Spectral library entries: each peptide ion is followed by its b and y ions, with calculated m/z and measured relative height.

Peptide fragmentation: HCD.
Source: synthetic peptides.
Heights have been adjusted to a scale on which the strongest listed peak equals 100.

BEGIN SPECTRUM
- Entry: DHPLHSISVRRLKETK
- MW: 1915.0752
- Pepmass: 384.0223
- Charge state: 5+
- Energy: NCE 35
m/e, height, assignment
147.113, 41.0, y1
248.160, 22.0, y2
253.093, 100.0, b2
300.648, 6.0, b5²⁺
350.146, 14.0, b3
372.900, 3.0, y9³⁺
410.594, 4.0, y10³⁺
439.605, 36.0, y11³⁺
463.230, 11.0, b4
485.291, 56.0, y12³⁺
505.298, 3.0, y4
522.986, 10.0, y13³⁺
558.846, 6.0, y9²⁺
615.388, 6.0, y10²⁺
658.904, 32.0, y11²⁺
727.434, 4.0, y12²⁺
END SPECTRUM

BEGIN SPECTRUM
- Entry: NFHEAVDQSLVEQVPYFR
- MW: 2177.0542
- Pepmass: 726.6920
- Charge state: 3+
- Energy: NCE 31
m/e, height, assignment
175.119, 10.0, y1
291.655, 8.0, y4²⁺
322.187, 4.0, y2
399.178, 5.0, b3
407.180, 3.0, b7²⁺
471.209, 5.0, b8²⁺
485.251, 4.0, y3
514.725, 11.0, b9²⁺
528.220, 7.0, b4
571.267, 3.0, b10²⁺
582.303, 100.0, y4
599.257, 12.0, b5
620.801, 3.0, b11²⁺
681.372, 25.0, y5
698.326, 19.0, b6
809.430, 29.0, y6
813.353, 13.0, b7
938.473, 52.0, y7
941.411, 9.0, b8
1028.443, 18.0, b9
1037.542, 30.0, y8
1141.527, 8.0, b10
1150.625, 3.0, y9
1237.658, 2.0, y10
1240.596, 4.0, b11
1369.638, 2.0, b12
END SPECTRUM

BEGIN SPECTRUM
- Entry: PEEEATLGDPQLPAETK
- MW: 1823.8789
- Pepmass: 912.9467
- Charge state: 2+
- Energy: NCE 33
m/e, height, assignment
147.113, 3.0, y1
227.103, 33.0, b2
248.160, 13.0, y2
356.145, 36.0, b3
377.203, 5.0, y3
448.240, 5.0, y4
485.188, 25.0, b4
545.293, 100.0, y5
556.225, 17.0, b5
657.273, 9.0, b6
658.377, 12.0, y6
770.357, 3.0, b7
883.488, 62.0, y8
942.405, 11.0, b9
998.515, 4.0, y9
1055.537, 17.0, y10
1167.516, 2.0, b11
1168.621, 7.0, y11
1269.668, 8.0, y12
1280.600, 2.0, b12
1340.706, 4.0, y13
END SPECTRUM